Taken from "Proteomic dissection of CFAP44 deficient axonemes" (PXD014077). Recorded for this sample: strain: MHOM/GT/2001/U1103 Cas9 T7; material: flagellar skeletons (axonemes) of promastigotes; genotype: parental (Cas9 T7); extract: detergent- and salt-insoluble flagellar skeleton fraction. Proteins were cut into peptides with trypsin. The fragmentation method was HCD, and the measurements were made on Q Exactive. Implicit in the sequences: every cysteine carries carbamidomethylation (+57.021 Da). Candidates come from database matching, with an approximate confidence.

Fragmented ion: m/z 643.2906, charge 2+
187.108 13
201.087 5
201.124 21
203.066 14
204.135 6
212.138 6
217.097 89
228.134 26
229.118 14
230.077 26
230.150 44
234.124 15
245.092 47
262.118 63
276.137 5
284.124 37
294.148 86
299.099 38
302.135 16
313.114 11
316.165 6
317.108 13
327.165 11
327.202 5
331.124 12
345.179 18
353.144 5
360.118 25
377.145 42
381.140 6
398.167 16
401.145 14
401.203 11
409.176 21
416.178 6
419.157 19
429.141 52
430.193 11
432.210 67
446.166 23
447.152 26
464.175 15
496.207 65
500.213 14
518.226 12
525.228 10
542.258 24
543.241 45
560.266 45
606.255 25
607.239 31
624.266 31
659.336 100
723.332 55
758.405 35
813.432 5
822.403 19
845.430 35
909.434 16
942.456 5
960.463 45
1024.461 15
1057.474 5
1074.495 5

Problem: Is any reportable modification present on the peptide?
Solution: Yes, it carries oxidation on M10.

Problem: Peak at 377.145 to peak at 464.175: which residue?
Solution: The residue mass of serine (S) is 87.032, which matches the gap of 87.030.

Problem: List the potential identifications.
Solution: FNDSVVQSDM[Oxidation]K (confidence 99%)

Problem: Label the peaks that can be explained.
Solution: 294.148 [y2], 409.176 [y3], 496.207 [y4], 624.266 [y5], 723.332 [y6], 822.403 [y7], 909.434 [y8], 1024.461 [y9], 262.118 [b2], 377.145 [b3], 464.175 [b4], 230.150 [y2-CH4SO], 276.137 [y2-H2O], 345.179 [y3-CH4SO], 432.210 [y4-CH4SO], 560.266 [y5-CH4SO], 606.255 [y5-H2O], 607.239 [y5-NH3], 659.336 [y6-CH4SO], 758.405 [y7-CH4SO], 845.430 [y8-CH4SO], 960.463 [y9-CH4SO], 245.092 [b2-NH3], 360.118 [b3-NH3], 446.166 [b4-H2O], 447.152 [b4-NH3], 234.124 [a2], 284.124 [int(DSV-H2O)], 299.099 [int(NDS-H2O)], 302.135 [int(DSV)], 313.114 [int(QSD-H2O)], 317.108 [int(NDS)], 327.202 [int(VVQ)], 331.124 [int(QSD)], 401.203 [int(DSVV)], 416.178 [int(NDSV)], 430.193 [int(VQSD)]